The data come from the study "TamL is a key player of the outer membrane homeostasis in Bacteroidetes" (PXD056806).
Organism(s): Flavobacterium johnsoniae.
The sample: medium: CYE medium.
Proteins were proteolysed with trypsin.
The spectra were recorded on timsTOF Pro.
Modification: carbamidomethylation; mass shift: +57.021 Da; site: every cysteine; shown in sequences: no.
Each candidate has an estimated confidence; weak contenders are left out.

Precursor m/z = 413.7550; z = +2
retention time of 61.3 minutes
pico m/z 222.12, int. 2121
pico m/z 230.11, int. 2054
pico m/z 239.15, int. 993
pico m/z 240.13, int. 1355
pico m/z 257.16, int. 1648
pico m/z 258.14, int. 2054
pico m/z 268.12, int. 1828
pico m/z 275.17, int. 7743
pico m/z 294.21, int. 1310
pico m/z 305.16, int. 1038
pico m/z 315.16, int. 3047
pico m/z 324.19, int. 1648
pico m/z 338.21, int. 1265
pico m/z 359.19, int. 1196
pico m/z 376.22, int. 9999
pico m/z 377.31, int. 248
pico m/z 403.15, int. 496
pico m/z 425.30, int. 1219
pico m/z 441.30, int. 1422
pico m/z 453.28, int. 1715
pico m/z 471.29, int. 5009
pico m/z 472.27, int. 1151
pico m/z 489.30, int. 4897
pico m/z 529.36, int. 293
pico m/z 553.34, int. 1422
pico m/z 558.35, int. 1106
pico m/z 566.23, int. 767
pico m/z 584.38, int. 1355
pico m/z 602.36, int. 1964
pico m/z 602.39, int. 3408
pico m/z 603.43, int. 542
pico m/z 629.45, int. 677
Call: [Gln->pyro-Glu]-QLLLTQK - firm
PTMs: cyclisation to pyroglutamate on the N-terminus
Formula: C38H67N9O11
Calculated monoisotopic mass: 825.4960 Da
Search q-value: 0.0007
Protein: RagB/SusD domain protein (Fjoh_0404, A5FMX2)
Protein's organism: Flavobacterium johnsoniae
Measured neutral mass: 825.495 Da
Residues whose order the peaks leave open: Q1-L2, Q6-K7
Peak annotations: 230.11 TQ internal, 257.16 y2-H2O, 258.14 y2-NH3, 275.17 y2, 338.21 b3, 359.19 y3-NH3, 376.22 y3, 471.29 y4-H2O, 472.27 y4-NH3, 489.30 y4, 584.38 y5-H2O, 602.39 y5